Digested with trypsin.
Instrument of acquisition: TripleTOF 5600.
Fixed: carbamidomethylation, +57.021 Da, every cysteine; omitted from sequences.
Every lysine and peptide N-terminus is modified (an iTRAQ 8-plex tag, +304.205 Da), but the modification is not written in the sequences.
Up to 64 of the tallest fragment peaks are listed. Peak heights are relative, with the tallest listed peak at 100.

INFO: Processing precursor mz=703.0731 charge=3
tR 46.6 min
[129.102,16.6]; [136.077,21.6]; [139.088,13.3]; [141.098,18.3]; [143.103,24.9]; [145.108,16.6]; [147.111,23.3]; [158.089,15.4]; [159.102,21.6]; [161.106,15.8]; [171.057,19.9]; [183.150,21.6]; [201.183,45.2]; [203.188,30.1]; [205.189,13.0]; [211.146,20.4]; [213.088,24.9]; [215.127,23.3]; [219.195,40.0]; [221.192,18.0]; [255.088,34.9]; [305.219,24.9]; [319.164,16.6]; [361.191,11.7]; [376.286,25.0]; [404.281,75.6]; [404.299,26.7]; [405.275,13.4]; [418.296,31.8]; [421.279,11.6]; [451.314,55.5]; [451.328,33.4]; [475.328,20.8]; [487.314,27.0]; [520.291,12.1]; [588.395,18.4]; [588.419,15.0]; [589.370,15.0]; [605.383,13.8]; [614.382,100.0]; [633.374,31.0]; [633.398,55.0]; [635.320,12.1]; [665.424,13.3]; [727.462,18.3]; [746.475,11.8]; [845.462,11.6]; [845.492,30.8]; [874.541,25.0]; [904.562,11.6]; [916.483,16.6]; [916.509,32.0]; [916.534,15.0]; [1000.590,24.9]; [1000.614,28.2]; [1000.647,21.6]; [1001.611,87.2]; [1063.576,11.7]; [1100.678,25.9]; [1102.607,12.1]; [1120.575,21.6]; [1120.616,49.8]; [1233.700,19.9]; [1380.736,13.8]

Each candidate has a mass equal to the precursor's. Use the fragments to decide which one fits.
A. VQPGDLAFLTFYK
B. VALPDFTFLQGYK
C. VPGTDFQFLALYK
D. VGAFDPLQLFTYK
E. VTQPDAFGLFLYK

Candidate E: VTQPDAFGLFLYK.

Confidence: 99%
Matched peaks: 451.314 (y1), 614.382 (y2), 727.462 (y3), 874.541 (y4), 404.281 (b1), 633.398 (b3), 845.462 (b5), 916.509 (b6), 1063.576 (b7), 1120.575 (b8), 1233.700 (b9), 1380.736 (b10), 487.314 (b2-H2O), 376.286 (a1), 605.383 (a3), 136.077 (Y immonium)